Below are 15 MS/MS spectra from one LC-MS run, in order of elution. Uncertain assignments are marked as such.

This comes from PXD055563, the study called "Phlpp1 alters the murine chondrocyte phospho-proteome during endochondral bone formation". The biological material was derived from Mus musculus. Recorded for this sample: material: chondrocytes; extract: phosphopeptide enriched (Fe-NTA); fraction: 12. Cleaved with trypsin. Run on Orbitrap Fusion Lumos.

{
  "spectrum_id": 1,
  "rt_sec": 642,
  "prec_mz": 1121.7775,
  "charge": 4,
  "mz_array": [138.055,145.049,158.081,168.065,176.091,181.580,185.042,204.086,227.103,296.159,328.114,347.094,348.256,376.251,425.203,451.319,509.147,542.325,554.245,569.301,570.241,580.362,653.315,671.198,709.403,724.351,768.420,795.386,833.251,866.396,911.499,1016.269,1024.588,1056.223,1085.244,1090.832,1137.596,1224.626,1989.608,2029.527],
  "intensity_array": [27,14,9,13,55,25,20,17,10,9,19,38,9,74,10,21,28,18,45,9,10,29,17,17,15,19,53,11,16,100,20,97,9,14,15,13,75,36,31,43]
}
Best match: [TMTpro]-APS[Phospho]PEPPTEEVAAETNSTPDDLEAQDALSPETTEEK[TMTpro]
Est. probability: 90%
Other candidates: none
Precursor mass error: -0.3 ppm | Source protein: NCK-interacting protein with SH3 domain (Nckipsd, Q9ESJ4) | Residues: 258-293 | Taxon: Mus musculus
Peak labels:
| m/z | ion |
|---|---|
| 227.103 | int. PE |
| 296.159 | int. PPT |
| 328.114 | int. PDD |
| 348.256 | a1 |
| 376.251 | b1 |
| 425.203 | int. EPPT |
| 451.319 | y1 |
| 542.325 | b3-98 |
| 554.245 | int. PPTEE |
| 569.301 | y7^2+ |
| 570.241 | int. PDDLE |
| 580.362 | y2 |
| 653.315 | int. PPTEEV |
| 709.403 | y3 |
| 768.420 | b5-98 |
| 866.396 | b5 |
| 911.499 | y5 |
| 1137.596 | y7 |
| 1224.626 | y8 |

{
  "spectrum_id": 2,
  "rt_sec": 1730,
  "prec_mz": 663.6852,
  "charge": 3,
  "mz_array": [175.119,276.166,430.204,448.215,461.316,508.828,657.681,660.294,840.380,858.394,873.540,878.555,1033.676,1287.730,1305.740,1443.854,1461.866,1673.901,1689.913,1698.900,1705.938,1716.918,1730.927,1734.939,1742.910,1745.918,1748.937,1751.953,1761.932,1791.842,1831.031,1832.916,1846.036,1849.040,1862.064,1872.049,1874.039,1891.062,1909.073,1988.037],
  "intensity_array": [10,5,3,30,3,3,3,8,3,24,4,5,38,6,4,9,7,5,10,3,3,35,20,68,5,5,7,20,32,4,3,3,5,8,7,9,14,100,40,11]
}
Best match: [TMTpro]-RAK[TMTpro]S[Phospho]PTPDGSER
Est. probability: 90%
Other candidates: none
Precursor mass error: +0.0 ppm | Source protein: YTH domain-containing protein 1 (Ythdc1, E9Q5K9) | Residues: 143-154 | Taxon: Mus musculus
Peak labels:
| m/z | ion |
|---|---|
| 175.119 | y1 |
| 430.204 | y4-18 |
| 448.215 | y4 |
| 461.316 | b1 |
| 657.681 | parent-18^3+ |
| 660.294 | y6 |
| 840.380 | y8-18 |
| 858.394 | y8 |
| 1033.676 | b4-98 |
| 1443.854 | b8-98 |

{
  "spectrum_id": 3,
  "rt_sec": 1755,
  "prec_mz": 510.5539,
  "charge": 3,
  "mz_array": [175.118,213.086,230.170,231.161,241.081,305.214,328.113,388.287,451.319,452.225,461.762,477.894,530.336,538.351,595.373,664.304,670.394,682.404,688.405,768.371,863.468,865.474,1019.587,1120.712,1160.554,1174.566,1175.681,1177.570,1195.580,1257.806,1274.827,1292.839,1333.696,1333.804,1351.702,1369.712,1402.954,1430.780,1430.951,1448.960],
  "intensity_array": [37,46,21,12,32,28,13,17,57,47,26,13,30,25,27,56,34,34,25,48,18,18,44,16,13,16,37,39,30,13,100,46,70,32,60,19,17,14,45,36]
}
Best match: [TMTpro]-RS[Phospho]AS[Phospho]PDYNR
Est. probability: 99%
Other candidates: none
Precursor mass error: +0.1 ppm | Source protein: E3 ubiquitin-protein ligase TRIP12 (Trip12, G5E870) | Residues: 74-82 | Taxon: Mus musculus
Peak labels:
| m/z | ion |
|---|---|
| 175.118 | y1 |
| 231.161 | b1^2+ |
| 305.214 | intact tag |
| 452.225 | y3 |
| 477.894 | parent-98^3+ |
| 530.336 | b2-98 |
| 664.304 | y5 |
| 768.371 | b4-98 |

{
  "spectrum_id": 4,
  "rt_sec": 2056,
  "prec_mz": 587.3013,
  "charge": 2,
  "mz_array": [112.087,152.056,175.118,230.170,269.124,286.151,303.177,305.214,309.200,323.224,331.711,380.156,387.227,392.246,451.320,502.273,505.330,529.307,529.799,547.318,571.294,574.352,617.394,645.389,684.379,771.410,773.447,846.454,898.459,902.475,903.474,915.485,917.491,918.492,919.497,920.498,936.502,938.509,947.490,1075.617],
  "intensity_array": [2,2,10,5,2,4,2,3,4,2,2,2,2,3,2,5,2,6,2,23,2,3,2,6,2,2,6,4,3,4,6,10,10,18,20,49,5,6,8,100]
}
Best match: [TMTpro]-SIS[Phospho]AQQR
Est. probability: 90%
Other candidates: none
Precursor mass error: +0.4 ppm | Source protein: Rho guanine nucleotide exchange factor 40 (Arhgef40, Q3UPH7) | Residues: 1080-1086 | Taxon: Mus musculus
Peak labels:
| m/z | ion |
|---|---|
| 112.087 | imm. R-17 |
| 175.118 | y1 |
| 286.151 | y2-17 |
| 303.177 | y2 |
| 305.214 | intact tag |
| 392.246 | b1 |
| 502.273 | y4 |
| 505.330 | b2 |
| 571.294 | y5-98 |
| 574.352 | b3-98 |
| 645.389 | b4-98 |
| 684.379 | y6-98 |
| 773.447 | b5-98 |

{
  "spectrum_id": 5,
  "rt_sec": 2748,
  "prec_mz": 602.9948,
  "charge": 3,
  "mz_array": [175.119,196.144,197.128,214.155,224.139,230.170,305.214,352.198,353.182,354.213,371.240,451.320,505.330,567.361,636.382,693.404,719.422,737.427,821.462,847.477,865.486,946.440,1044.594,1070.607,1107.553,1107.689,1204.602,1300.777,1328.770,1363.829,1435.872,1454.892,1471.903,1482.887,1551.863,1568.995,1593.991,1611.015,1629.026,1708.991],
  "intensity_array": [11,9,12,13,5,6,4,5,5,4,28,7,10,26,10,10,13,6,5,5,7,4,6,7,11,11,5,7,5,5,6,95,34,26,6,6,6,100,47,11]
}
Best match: [TMTpro]-LSMAQNVQDELVR
Est. probability: 90%
Other candidates: none
Precursor mass error: -0.3 ppm | Source protein: Predicted gene, 61592 (Gm61592, A0ABA7IW14) | Residues: 15-27 | Taxon: Mus musculus
Peak labels:
| m/z | ion |
|---|---|
| 175.119 | y1 |
| 305.214 | intact tag |
| 505.330 | b2 |
| 636.382 | b3 |

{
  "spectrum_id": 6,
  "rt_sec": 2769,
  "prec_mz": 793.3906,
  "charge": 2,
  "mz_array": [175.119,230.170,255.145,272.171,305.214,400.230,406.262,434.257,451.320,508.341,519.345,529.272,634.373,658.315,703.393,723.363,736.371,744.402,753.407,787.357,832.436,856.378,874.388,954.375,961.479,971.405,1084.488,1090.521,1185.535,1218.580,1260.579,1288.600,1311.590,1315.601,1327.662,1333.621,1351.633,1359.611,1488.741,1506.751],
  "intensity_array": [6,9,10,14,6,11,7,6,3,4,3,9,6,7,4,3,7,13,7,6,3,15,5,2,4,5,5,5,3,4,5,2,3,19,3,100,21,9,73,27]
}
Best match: [TMTpro]-EYGS[Phospho]QEGK[TMTpro]
Est. probability: 85%
Other candidates: none
Precursor mass error: -1.0 ppm | Source protein: RNA-binding protein 10 (Rbm10, Q99KG3) | Residues: 47-54 | Taxon: Mus musculus
Peak labels:
| m/z | ion |
|---|---|
| 305.214 | intact tag |
| 406.262 | a1 |
| 434.257 | b1 |
| 451.320 | y1 |
| 508.341 | y2 |
| 723.363 | b4-98 |
| 744.402 | parent-98^2+ |

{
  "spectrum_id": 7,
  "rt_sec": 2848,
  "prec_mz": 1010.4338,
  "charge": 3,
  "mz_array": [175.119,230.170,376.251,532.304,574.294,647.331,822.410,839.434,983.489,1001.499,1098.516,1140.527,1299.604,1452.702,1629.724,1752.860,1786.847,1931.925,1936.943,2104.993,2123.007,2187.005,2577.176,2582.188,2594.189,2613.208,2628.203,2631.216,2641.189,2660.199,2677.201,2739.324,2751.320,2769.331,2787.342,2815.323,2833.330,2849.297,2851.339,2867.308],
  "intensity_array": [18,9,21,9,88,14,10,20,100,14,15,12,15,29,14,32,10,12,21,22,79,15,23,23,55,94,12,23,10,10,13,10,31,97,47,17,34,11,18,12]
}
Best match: [TMTpro]-ASS[Phospho]DGEGTM[Oxidation]SRPASVDGSPVS[Phospho]PSTNR
Est. probability: 60%
Other candidates: [TMTpro]-AS[Phospho]SDGEGTM[Oxidation]SRPASVDGSPVS[Phospho]PSTNR (prob. 20%)
The fragments leave the site open.
Source protein: Insulin receptor substrate 1 (Irs1, P35569) | Residues: 323-348 | Taxon: Mus musculus
Peak labels under the best match:
| m/z | ion |
|---|---|
| 175.119 | y1 |
| 376.251 | b1 |
| 532.304 | b3-98 |
| 574.294 | y5 |
| 647.331 | b4-98 |
| 839.434 | y8-98 |
| 983.489 | y10-98 |
| 1098.516 | y11-98 |
| 1452.702 | y15-98 |
| 2187.005 | y22-98 |

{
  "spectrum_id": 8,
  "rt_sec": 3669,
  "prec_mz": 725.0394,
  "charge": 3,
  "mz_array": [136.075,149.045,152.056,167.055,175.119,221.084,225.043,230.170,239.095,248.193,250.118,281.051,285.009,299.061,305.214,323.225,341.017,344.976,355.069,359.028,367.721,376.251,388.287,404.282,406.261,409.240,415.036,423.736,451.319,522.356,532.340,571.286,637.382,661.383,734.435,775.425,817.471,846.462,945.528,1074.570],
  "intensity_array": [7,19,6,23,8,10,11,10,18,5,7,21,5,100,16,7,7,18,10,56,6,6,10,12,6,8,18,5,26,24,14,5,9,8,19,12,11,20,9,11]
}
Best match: [TMTpro]-VQENAVEPST[Phospho]PDAK[TMTpro]
Est. probability: 95%
Other candidates: none
Precursor mass error: +0.1 ppm | Source protein: DNA replication factor Cdt1 (Cdt1, Q8R4E9) | Residues: 156-169 | Taxon: Mus musculus
Peak labels:
| m/z | ion |
|---|---|
| 305.214 | intact tag |
| 367.721 | y4^2+ |
| 404.282 | b1 |
| 409.240 | y5-98^2+ |
| 451.319 | y1 |
| 522.356 | y2 |
| 532.340 | b2 |
| 637.382 | y3 |
| 661.383 | b3 |
| 734.435 | y4 |
| 775.425 | b4 |
| 817.471 | y5-98 |
| 846.462 | b5 |
| 945.528 | b6 |
| 1074.570 | b7 |

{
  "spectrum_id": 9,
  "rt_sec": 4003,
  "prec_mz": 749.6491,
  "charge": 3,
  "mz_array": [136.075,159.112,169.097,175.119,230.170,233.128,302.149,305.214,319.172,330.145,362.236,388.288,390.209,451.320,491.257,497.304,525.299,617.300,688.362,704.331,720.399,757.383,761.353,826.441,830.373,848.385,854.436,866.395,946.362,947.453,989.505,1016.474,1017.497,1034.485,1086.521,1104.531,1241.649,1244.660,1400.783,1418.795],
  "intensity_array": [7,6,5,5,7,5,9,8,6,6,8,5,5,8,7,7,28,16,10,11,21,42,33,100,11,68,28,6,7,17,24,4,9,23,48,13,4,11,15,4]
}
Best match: [TMTpro]-GYYS[Phospho]PYSVSGSGS[Phospho]TAGSR
Est. probability: 90%
Other candidates: [TMTpro]-GYYS[Phospho]PYSVSGS[Phospho]GSTAGSR (prob. 5%)
The fragments leave the site open.
Precursor mass error: +0.0 ppm | Source protein: Plectin (Plec, Q9QXS1) | Residues: 4617-4634 | Taxon: Mus musculus
Peak labels under the best match:
| m/z | ion |
|---|---|
| 136.075 | imm. Y |
| 175.119 | y1 |
| 302.149 | y3-17 |
| 305.214 | intact tag |
| 319.172 | y3 |
| 362.236 | b1 |
| 390.209 | y4 |
| 491.257 | y5 |
| 497.304 | a2 |
| 525.299 | b2 |
| 617.300 | y7-98 |
| 688.362 | b3 |
| 704.331 | y8-98 |
| 757.383 | b4-98 |
| 761.353 | y9-98 |
| 848.385 | y10-98 |
| 854.436 | b5-98 |
| 946.362 | y10 |
| 947.453 | y11-98 |
| 1017.497 | b6-98 |
| 1034.485 | y12-98 |
| 1104.531 | b7-98 |

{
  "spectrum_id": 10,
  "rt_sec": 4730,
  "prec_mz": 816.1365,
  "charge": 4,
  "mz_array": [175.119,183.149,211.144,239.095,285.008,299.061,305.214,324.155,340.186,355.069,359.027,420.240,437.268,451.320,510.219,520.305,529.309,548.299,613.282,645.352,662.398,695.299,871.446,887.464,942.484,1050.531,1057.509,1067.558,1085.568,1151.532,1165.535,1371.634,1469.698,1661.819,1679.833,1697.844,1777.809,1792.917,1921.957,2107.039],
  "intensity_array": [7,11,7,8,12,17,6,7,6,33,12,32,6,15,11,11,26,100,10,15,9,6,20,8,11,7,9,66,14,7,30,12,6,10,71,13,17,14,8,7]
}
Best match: [TMTpro]-DQPPEADGQELPLEASDPESRS[Phospho]PLSGR
Est. probability: 80%
Other candidates: [TMTpro]-DQPPEADGQELPLEASDPES[Phospho]RSPLSGR (prob. 15%)
The fragments leave the site open.
Source protein: Calcium/calmodulin-dependent protein kinase kinase 2 (Camkk2, Q8C078) | Residues: 70-96 | Taxon: Mus musculus
Peak labels under the best match:
| m/z | ion |
|---|---|
| 175.119 | y1 |
| 183.149 | int. LP-28 |
| 211.144 | int. LP |
| 305.214 | intact tag |
| 324.155 | int. PPE |
| 340.186 | int. ELP |
| 420.240 | b1 |
| 510.219 | int. PPEAD |
| 520.305 | a2 |
| 529.309 | y5 |
| 548.299 | b2 |
| 613.282 | int. PLEASD |
| 645.352 | b3 |
| 871.446 | b5 |
| 942.484 | b6 |
| 1057.509 | b7 |
| 1067.558 | y10-98 |
| 1165.535 | y10 |
| 1371.634 | b10 |
| 1469.698 | y14-98 |
| 1679.833 | y16-98 |
| 1777.809 | y16 |
| 1792.917 | y17-98 |
| 1921.957 | y18-98 |
| 2107.039 | y20-98 |

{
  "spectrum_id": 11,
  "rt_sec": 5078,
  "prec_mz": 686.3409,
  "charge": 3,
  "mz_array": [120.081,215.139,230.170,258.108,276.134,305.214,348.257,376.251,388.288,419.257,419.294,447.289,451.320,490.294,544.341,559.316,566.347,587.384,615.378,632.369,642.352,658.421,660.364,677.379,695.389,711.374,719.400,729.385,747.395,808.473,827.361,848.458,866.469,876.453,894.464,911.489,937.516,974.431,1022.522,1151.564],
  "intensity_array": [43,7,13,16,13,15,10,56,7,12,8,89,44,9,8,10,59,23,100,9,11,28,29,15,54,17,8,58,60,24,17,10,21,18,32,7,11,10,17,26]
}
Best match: [TMTpro]-NAS[Phospho]TSFQELEDK[TMTpro]
Est. probability: 85%
Other candidates: [TMTpro]-NAST[Phospho]SFQELEDK[TMTpro] (prob. 10%)
The fragments leave the site open.
Precursor mass error: -0.1 ppm | Source protein: DnaJ homolog subfamily C member 2 (Dnajc2, P54103) | Residues: 45-56 | Taxon: Mus musculus
Peak labels under the best match:
| m/z | ion |
|---|---|
| 120.081 | imm. F |
| 258.108 | int. QE |
| 276.134 | int. FQ |
| 305.214 | intact tag |
| 419.257 | b1 |
| 451.320 | y1 |
| 490.294 | b2 |
| 559.316 | b3-98 |
| 566.347 | y2 |
| 660.364 | b4-98 |
| 677.379 | y3-18 |
| 695.389 | y3 |
| 747.395 | b5-98 |
| 808.473 | y4 |
| 827.361 | b5-18 |
| 894.464 | b6-98 |
| 937.516 | y5 |
| 974.431 | b6-18 |
| 1022.522 | b7-98 |
| 1151.564 | b8-98 |

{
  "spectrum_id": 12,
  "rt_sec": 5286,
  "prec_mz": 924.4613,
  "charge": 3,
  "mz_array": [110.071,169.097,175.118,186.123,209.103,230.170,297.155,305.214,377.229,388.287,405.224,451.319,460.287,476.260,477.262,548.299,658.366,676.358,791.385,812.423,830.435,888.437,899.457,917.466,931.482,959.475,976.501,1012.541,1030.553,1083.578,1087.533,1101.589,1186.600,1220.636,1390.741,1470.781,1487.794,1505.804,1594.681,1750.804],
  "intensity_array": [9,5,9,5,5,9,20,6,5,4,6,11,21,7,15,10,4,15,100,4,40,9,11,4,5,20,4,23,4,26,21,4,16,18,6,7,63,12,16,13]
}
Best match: [TMTpro]-GDAQDPAQVPGLHALS[Phospho]PASDATLR
Est. probability: 98%
Other candidates: none
Precursor mass error: +0.3 ppm | Source protein: Growth factor receptor-bound protein 14 (Grb14, Q9JLM9) | Residues: 34-57 | Taxon: Mus musculus
Peak labels:
| m/z | ion |
|---|---|
| 110.071 | imm. H |
| 169.097 | int. PA |
| 175.118 | y1 |
| 186.123 | y3-18^2+ |
| 209.103 | int. HA |
| 297.155 | int. PAQ |
| 305.214 | intact tag |
| 405.224 | int. PGLH |
| 460.287 | y4 |
| 476.260 | int. PGLHA |
| 477.262 | b2 |
| 548.299 | b3 |
| 676.358 | b4 |
| 791.385 | b5 |
| 812.423 | y8-18 |
| 830.435 | y8 |
| 888.437 | b6 |
| 899.457 | y9-98 |
| 931.482 | a7 |
| 959.475 | b7 |
| 1012.541 | y10-98 |
| 1083.578 | y11-98 |
| 1087.533 | b8 |
| 1186.600 | b9 |
| 1220.636 | y12-98 |
| 1390.741 | y14-98 |
| 1487.794 | y15-98 |

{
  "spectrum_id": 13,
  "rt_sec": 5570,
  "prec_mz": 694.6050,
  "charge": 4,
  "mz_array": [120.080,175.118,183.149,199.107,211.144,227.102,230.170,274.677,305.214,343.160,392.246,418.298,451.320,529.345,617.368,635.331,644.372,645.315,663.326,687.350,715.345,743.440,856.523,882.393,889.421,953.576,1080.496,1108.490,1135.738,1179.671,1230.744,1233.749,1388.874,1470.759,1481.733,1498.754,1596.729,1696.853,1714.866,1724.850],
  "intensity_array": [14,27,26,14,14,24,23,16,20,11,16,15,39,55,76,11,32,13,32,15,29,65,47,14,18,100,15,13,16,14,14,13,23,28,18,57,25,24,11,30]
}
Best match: [TMTpro]-SRS[Phospho]PPDRDATEPEPLVDQLIR
Est. probability: 98%
Other candidates: none
Precursor mass error: -0.6 ppm | Source protein: F-box/WD repeat-containing protein 8 (Fbxw8, Q8BIA4) | Residues: 84-104 | Taxon: Mus musculus
Peak labels:
| m/z | ion |
|---|---|
| 175.118 | y1 |
| 183.149 | int. PL-28 |
| 199.107 | int. EP-28 |
| 211.144 | int. PL |
| 227.102 | int. EP |
| 274.677 | b2^2+ |
| 305.214 | intact tag |
| 343.160 | int. VDQ |
| 392.246 | b1 |
| 529.345 | y4 |
| 617.368 | b3-98 |
| 644.372 | y5 |
| 687.350 | a3 |
| 715.345 | b3 |
| 743.440 | y6 |
| 856.523 | y7 |
| 953.576 | y8 |
| 1179.671 | y10 |
| 1498.754 | b11-98 |
| 1596.729 | b11 |
| 1724.850 | b13-98 |

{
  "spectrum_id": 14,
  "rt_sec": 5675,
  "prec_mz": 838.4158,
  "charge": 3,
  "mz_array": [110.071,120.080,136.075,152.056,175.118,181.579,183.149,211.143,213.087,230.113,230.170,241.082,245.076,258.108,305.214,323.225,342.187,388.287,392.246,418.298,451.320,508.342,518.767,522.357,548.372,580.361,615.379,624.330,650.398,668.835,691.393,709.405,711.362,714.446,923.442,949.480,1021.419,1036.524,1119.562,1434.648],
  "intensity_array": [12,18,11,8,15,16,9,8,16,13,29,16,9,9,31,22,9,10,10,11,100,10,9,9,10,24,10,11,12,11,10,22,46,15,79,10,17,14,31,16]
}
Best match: [TMTpro]-SYSS[Phospho]PDITQALQEEEK[TMTpro]
Est. probability: 60%
Other candidates: [TMTpro]-SYS[Phospho]SPDITQALQEEEK[TMTpro] (prob. 40%)
The fragments leave the site open.
Source protein: Ubiquitin carboxyl-terminal hydrolase 8 (Usp8, Q80U87) | Residues: 678-693 | Taxon: Mus musculus
Peak labels under the best match:
| m/z | ion |
|---|---|
| 136.075 | imm. Y |
| 213.087 | int. PD |
| 230.113 | int. TQ |
| 258.108 | int. QE |
| 305.214 | intact tag |
| 392.246 | b1 |
| 451.320 | y1 |
| 580.361 | y2 |
| 624.330 | b3-18 |
| 691.393 | y3-18 |
| 709.405 | y3 |
| 711.362 | b4-98 |
| 923.442 | b6-98 |
| 949.480 | y5-17 |
| 1021.419 | b6 |
| 1036.524 | b7-98 |
| 1434.648 | b10 |

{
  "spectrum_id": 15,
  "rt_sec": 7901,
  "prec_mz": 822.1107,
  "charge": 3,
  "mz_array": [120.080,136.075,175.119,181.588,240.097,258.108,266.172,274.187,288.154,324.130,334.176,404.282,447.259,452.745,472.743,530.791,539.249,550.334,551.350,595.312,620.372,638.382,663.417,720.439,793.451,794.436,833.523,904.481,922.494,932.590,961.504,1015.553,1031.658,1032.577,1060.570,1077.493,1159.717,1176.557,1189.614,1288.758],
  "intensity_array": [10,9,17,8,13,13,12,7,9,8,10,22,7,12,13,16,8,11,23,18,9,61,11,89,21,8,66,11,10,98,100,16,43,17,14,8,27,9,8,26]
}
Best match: [TMTpro]-VFSS[Phospho]SQGVEQVVLGLYIVR
Est. probability: 50%
Other candidates: [TMTpro]-VFSSS[Phospho]QGVEQVVLGLYIVR (prob. 45%)
The fragments leave the site open.
Source protein: U6 snRNA-associated Sm-like protein LSm8 (Lsm8, Q6ZWM4) | Residues: 45-63 | Taxon: Mus musculus
Peak labels under the best match:
| m/z | ion |
|---|---|
| 120.080 | imm. F |
| 136.075 | imm. Y |
| 175.119 | y1 |
| 240.097 | int. EQ-18 |
| 258.108 | int. EQ |
| 274.187 | y2 |
| 334.176 | int. GLY |
| 404.282 | b1 |
| 447.259 | int. LGLY |
| 550.334 | y4 |
| 551.350 | b2 |
| 620.372 | b3-18 |
| 638.382 | b3 |
| 663.417 | y5 |
| 720.439 | y6 |
| 794.436 | b5-98 |
| 833.523 | y7 |
| 922.494 | b6-98 |
| 932.590 | y8 |
| 1031.658 | y9 |
| 1077.493 | b7 |
| 1159.717 | y10 |
| 1176.557 | b8 |
| 1288.758 | y11 |